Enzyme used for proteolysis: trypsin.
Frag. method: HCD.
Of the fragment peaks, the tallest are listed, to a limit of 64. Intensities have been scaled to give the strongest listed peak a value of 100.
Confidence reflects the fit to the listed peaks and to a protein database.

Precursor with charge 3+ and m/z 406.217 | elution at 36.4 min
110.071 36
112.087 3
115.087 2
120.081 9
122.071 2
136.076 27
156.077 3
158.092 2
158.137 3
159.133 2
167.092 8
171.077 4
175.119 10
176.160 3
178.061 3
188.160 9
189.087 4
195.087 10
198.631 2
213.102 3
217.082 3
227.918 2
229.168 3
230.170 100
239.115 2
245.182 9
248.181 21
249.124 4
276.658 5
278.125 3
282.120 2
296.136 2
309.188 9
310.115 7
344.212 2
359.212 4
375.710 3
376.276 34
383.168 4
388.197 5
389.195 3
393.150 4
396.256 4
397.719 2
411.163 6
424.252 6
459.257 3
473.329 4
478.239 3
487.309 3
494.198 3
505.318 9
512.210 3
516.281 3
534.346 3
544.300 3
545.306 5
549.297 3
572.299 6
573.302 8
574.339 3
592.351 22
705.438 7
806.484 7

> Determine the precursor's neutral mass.
M = (m/z − 1.00728) × 3 = 1215.629 Da.

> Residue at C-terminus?
Lysine, symbol K.

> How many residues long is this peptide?
9 residues.

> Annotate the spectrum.
110.071 = Imm-H, 189.087 = a2, 217.082 = b2, 230.170 = cleaved tag, 278.125 = internal GHT-H2O, 296.136 = internal GHT, 310.115 = internal DGH, 344.212 = y4-H2O²⁺, 376.276 = y1, 383.168 = a4, 393.150 = b4-H2O, 411.163 = b4, 487.309 = y2-H2O, 494.198 = b5-H2O, 505.318 = y2, 512.210 = b5, 549.297 = y8-H2O²⁺, 574.339 = y3-H2O, 592.351 = y3, 705.438 = y4, 806.484 = y5

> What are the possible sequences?
TDGHTLSEK(+229.16), 0.99

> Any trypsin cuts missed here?
Missed sites: 0.

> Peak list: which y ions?
y1, y2, y3, y4 and y5.

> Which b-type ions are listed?
b2, b4 and b5.

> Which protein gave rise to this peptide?
CCR4-NOT transcription complex subunit 2 (CNOT2, Q9NZN8), residues 4 to 12.